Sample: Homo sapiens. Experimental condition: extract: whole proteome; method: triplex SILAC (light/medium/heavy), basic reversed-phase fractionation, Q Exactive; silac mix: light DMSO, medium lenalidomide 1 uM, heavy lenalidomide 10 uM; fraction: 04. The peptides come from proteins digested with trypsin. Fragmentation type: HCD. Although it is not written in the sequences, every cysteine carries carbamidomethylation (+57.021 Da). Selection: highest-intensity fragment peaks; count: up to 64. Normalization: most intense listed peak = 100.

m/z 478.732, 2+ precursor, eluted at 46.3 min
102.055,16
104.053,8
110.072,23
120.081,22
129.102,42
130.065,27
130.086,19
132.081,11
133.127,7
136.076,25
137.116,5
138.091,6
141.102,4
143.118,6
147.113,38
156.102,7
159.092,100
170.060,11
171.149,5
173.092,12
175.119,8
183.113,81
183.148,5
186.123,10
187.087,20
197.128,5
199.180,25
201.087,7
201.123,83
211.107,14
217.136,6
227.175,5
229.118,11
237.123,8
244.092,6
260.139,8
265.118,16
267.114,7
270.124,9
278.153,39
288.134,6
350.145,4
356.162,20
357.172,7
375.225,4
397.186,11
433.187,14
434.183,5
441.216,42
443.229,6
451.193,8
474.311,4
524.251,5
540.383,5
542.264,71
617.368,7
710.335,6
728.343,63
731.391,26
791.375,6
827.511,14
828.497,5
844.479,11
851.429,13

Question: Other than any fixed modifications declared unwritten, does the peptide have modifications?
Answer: No, none to report.

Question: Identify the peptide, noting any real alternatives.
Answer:
#1 EVWTYMK, probability 0.99

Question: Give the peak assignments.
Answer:
159.092  Imm-W
201.123  a(2)
542.264  y(4)
728.343  y(5)
129.102  y(1)-H2O
441.216  y(3)
278.153  y(2)
147.113  y(1)
136.076  Imm-Y
356.162  y(5)-NH3++
130.086  y(1)-NH3
102.055  a(1)
265.118  int(TY)
211.107  b(2)-H2O
397.186  b(3)-H2O
229.118  b(2)
270.124  int(WT-H2O)
237.123  int(TY-CO)
260.139  int(WT-CO)
104.053  Imm-M
288.134  int(WT)
710.335  y(5)-H2O
524.251  y(4)-H2O

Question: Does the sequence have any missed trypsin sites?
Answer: None.

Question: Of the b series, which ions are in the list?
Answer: b2.

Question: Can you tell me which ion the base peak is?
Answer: m/z 159.092 corresponds to Imm-W, i.e. the immonium ion of tryptophan.

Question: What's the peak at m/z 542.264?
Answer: m/z 542.264 corresponds to y(4), i.e. the last 4 residues (TYMK), charge 1+.